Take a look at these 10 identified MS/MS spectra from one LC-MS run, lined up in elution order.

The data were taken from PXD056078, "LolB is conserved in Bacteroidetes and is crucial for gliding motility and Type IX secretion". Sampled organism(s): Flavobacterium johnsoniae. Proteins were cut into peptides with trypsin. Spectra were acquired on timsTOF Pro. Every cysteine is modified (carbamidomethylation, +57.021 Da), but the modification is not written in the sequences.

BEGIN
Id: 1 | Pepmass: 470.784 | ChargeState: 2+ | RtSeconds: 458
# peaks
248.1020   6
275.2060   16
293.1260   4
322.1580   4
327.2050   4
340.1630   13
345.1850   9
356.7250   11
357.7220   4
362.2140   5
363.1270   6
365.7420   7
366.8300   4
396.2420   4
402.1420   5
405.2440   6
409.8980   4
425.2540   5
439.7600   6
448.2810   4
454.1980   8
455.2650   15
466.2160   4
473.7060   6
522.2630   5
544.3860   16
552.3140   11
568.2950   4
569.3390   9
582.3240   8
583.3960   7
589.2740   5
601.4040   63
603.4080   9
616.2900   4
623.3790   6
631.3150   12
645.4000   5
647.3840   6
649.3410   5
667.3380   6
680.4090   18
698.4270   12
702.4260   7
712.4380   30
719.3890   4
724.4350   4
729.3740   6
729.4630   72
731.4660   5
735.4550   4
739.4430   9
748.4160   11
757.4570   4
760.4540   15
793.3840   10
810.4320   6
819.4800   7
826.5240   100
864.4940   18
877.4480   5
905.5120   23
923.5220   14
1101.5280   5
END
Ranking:
1. NPQGGIVKK (99%)
PTMs: none; Share of listed intensity explained: 49%; Observed mass: 939.553 Da; Residues the ladder does not order: I6-V7
Matched peaks:
826.5240	y8+
729.4630	y7+
601.4040	y6+
712.4380	y7-NH3+
544.3860	y5+
275.2060	y2+
340.1630	b3+
552.3140	internal PQGGIV
356.7250	y7-NH3++
454.1980	b5+
405.2440	y8-NH3++
649.3410	b7-NH3+
327.2050	internal GGIV

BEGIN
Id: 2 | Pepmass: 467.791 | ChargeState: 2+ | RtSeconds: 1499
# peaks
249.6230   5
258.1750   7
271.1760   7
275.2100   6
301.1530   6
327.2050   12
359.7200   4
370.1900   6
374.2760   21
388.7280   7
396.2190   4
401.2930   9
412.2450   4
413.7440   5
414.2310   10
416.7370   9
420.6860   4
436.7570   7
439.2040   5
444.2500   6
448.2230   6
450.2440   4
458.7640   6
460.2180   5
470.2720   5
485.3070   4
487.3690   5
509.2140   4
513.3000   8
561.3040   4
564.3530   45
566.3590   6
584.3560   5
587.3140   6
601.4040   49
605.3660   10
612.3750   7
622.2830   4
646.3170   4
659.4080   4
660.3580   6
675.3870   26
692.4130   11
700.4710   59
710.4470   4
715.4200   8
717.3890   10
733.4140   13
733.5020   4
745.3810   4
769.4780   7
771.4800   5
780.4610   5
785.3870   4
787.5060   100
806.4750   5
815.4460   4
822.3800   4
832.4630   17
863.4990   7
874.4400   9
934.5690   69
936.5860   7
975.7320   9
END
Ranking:
1. FSVNLVKK (99%)
PTMs: none; Share of listed intensity explained: 46%; Observed mass: 933.567 Da; Residues the ladder does not order: none
Matched peaks:
787.5060	y7+
934.5690	p+
700.4710	y6+
601.4040	y5+
374.2760	y3+
327.2050	internal VNL
301.1530	internal SVN
275.2100	y2+
448.2230	b4+
487.3690	y4+
561.3040	b5+

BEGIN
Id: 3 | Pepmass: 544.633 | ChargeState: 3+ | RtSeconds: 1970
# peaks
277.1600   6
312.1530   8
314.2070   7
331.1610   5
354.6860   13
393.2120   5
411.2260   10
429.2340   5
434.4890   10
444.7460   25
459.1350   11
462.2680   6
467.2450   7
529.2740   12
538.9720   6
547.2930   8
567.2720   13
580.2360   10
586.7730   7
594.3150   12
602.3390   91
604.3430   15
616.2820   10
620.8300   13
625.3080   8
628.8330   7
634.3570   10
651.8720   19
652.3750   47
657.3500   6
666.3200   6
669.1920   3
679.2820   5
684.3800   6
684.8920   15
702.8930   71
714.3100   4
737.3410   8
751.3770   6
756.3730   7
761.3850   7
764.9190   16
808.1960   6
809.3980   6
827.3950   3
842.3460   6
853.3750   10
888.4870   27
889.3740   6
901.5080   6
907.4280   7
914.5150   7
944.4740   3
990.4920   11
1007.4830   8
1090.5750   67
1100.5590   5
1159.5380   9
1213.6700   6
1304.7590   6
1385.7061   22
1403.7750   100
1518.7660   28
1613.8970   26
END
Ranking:
1. DLTVLTTKGAENLEK (90%)
PTMs: none; Share of listed intensity explained: 39%; Observed mass: 1630.877 Da; Residues the ladder does not order: D1-L2, K8-K15
Matched peaks:
1403.7750	y13+
602.3390	y11++
1090.5750	y10+
888.4870	y8+
444.7460	y8++
651.8720	y12++
411.2260	b4-H2O+
312.1530	b3-H2O+
314.2070	internal LTV
538.9720	p-NH3+++
429.2340	b4+

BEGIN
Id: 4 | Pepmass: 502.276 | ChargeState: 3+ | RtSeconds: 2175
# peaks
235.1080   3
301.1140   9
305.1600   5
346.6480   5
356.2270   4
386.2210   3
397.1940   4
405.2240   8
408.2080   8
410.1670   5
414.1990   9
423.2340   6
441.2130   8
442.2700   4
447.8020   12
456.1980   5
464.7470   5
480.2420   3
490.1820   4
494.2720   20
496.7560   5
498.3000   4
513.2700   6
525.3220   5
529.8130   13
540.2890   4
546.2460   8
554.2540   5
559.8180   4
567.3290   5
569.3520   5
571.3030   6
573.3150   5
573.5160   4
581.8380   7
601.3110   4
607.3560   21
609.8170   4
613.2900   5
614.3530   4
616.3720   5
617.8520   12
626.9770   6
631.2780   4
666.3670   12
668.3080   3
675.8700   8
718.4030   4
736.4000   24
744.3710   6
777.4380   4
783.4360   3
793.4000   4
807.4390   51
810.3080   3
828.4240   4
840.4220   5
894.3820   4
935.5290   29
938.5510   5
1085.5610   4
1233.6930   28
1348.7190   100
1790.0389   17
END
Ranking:
1. GVDANLKAEIATFR (99%)
PTMs: none; Share of listed intensity explained: 54%; Observed mass: 1503.806 Da; Residues the ladder does not order: G1-V2, N5-L6, T12-R14
Matched peaks:
1348.7190	y12+
807.4390	y7+
935.5290	y8+
1233.6930	y11+
736.4000	y6+
607.3560	y5+
494.2720	y4+
301.1140	internal DAN
414.1990	internal DANL
405.2240	y3-H2O+
581.8380	y10++
423.2340	y3+
305.1600	y2-NH3+
573.3150	y10-NH3++
356.2270	internal NLK

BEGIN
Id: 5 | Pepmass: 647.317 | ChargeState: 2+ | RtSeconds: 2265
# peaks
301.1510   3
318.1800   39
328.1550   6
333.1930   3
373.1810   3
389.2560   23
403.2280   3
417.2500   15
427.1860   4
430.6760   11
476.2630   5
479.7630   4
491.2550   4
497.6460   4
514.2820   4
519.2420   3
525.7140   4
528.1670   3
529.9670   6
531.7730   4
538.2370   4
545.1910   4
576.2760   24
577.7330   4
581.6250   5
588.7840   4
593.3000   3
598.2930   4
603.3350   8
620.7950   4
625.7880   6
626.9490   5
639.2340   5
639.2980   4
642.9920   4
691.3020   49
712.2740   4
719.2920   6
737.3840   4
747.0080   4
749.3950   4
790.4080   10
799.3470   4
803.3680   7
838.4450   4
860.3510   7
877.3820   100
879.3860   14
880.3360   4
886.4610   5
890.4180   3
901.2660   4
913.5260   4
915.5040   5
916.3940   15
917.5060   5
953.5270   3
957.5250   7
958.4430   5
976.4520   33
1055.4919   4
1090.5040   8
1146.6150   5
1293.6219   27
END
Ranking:
1. FGLVWDGSNNGK (99%)
PTMs: none; Share of listed intensity explained: 59%; Observed mass: 1292.619 Da; Residues the ladder does not order: F1-L3, G7-N9, G11-K12
Matched peaks:
877.3820	y8+
691.3020	y7+
318.1800	b3+
976.4520	b9+
1293.6219	p+
576.2760	y6+
389.2560	a4+
417.2500	b4+
430.6760	y8-NH3++
1090.5040	b10+
603.3350	b5+
860.3510	y8-NH3+
958.4430	b9-H2O+
301.1510	y3-NH3+

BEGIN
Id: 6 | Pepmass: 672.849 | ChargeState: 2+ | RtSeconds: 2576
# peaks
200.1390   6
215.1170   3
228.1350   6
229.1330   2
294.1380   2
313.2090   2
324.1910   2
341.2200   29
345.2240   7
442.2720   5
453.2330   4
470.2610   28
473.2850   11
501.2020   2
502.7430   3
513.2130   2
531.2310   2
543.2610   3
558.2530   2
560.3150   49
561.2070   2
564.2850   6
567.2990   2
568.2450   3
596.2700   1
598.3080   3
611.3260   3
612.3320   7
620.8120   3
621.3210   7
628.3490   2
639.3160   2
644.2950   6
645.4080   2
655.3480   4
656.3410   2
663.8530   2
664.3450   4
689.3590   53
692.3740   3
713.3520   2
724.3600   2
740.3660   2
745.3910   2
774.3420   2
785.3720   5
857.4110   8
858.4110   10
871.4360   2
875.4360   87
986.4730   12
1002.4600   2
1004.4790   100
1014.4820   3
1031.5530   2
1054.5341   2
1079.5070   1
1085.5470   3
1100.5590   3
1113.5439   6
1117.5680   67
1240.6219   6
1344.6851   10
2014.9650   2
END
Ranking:
1. NLLEWESQLGR (99%)
PTMs: none; Share of listed intensity explained: 79%; Observed mass: 1343.683 Da; Residues the ladder does not order: N1-L2, L9-R11
Matched peaks:
1004.4790	y8+
875.4360	y7+
1117.5680	y9+
689.3590	y6+
560.3150	y5+
341.2200	b3+
470.2610	b4+
986.4730	y8-H2O+
473.2850	y4+
1344.6851	p+
858.4110	y7-NH3+
345.2240	y3+
228.1350	b2+
200.1390	a2+
453.2330	b4-NH3+
502.7430	y8++
215.1170	y2-NH3+
639.3160	b5-NH3+
628.3490	a5+
656.3410	b5+
324.1910	b3-NH3+
558.2530	internal LEWE

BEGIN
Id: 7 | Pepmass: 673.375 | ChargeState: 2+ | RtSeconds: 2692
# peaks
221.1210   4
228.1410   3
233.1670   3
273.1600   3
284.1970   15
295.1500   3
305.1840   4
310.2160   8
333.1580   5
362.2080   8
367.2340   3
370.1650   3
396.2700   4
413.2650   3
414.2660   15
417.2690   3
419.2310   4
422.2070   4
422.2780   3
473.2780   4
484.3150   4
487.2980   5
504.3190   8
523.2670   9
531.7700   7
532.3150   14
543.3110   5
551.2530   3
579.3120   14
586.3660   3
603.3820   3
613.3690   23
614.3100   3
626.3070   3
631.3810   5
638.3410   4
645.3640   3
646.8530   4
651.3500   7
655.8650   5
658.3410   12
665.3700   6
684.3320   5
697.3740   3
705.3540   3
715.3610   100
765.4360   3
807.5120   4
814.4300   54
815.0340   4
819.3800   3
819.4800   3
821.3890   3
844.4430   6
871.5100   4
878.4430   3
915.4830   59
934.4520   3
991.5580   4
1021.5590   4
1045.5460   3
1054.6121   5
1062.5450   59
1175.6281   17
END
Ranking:
1. GLLFTVGDEPGLK (99%)
PTMs: none; Share of listed intensity explained: 70%; Observed mass: 1344.735 Da; Residues the ladder does not order: G1-L2, P10-K13
Matched peaks:
715.3610	y7+
1062.5450	y10+
915.4830	y9+
814.4300	y8+
613.3690	b6-H2O+
1175.6281	y11+
414.2660	y4+
284.1970	b3+
579.3120	y11-H2O++
532.3150	b5+
658.3410	y6+
523.2670	y10-NH3++
362.2080	internal LFT
504.3190	a5+
531.7700	y10++
631.3810	b6+
543.3110	y5+
603.3820	a6+

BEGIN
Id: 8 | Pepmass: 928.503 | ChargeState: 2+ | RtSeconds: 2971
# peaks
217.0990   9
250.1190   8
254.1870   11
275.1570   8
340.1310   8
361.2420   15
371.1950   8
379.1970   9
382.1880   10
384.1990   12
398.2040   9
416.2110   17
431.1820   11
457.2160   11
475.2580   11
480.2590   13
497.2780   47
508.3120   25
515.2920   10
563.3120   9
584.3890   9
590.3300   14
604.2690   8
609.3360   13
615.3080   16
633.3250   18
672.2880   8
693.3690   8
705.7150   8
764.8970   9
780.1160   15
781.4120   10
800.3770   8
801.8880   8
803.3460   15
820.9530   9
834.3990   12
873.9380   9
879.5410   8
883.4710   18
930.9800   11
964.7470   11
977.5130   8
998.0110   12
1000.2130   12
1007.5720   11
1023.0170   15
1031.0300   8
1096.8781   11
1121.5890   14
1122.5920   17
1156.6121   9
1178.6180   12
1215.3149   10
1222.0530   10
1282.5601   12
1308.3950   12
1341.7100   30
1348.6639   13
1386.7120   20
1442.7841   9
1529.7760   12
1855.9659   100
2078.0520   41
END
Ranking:
1. TNISVYGNELSGIFITK (90%)
PTMs: none; Share of listed intensity explained: 32%; Observed mass: 1854.991 Da; Residues the ladder does not order: T1-N2, I3-S4, G7-N8, E9-I13, I15-K17
Matched peaks:
1855.9659	p+
497.2780	b5-H2O+
1341.7100	y12+
508.3120	y4+
416.2110	b4+
361.2420	y3+
1348.6639	b13+
1178.6180	y11+
1007.5720	y9+
398.2040	b4-H2O+
820.9530	y15++

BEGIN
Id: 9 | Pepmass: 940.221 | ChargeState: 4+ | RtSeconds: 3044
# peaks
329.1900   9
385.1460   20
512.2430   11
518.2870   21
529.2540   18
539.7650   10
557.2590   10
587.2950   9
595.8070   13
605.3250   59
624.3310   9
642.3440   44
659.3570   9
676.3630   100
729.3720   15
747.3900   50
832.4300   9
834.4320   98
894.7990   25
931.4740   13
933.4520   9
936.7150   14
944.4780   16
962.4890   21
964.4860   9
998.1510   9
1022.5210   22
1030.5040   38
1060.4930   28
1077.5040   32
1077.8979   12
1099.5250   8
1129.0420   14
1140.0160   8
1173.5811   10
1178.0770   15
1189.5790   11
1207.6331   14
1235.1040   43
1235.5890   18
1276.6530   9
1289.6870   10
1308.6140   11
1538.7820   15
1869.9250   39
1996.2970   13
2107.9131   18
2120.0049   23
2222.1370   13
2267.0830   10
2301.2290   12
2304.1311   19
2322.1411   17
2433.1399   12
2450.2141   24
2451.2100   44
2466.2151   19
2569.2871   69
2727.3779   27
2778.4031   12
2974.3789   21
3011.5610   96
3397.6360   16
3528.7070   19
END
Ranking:
1. TIQGEISSDVPATFLQNHPNATFVLDQSAASELTR (90%)
PTMs: none; Share of listed intensity explained: 51%; Observed mass: 3756.855 Da; Residues the ladder does not order: T1-E5, S8-V10, P11-T22, E32-R35
Matched peaks:
676.3630	y6+
834.4320	y8+
605.3250	y5+
747.3900	y7+
2451.2100	b23-H2O+
642.3440	b6+
1235.1040	b23++
1030.5040	b10+
1077.5040	y10+
1060.4930	y10-NH3+
962.4890	y9+
518.2870	y4+
2304.1311	b22-H2O+
529.2540	b5+
2322.1411	b22+
3397.6360	y32-H2O+
944.4780	y9-H2O+
729.3720	b7+
595.8070	y11++
2778.4031	b26-H2O+
512.2430	b5-NH3+
1289.6870	y12+
1173.5811	y11-NH3+
624.3310	b6-H2O+
587.2950	y11-NH3++

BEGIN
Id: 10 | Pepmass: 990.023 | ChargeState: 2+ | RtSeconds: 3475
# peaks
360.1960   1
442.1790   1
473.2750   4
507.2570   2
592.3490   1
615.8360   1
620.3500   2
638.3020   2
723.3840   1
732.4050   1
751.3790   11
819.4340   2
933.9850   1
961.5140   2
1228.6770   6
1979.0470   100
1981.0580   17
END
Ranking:
1. IPVYFMPGLAASPAIFER (90%)
PTMs: none; Share of listed intensity explained: 83%; Observed mass: 1978.031 Da; Residues the ladder does not order: I1-Y4, P7-L9, P13-R18
Matched peaks:
1979.0470	p+
751.3790	b6+
1228.6770	y12+
473.2750	b4+
819.4340	y7+
620.3500	b5+
961.5140	y9+
732.4050	y6+
592.3490	a5+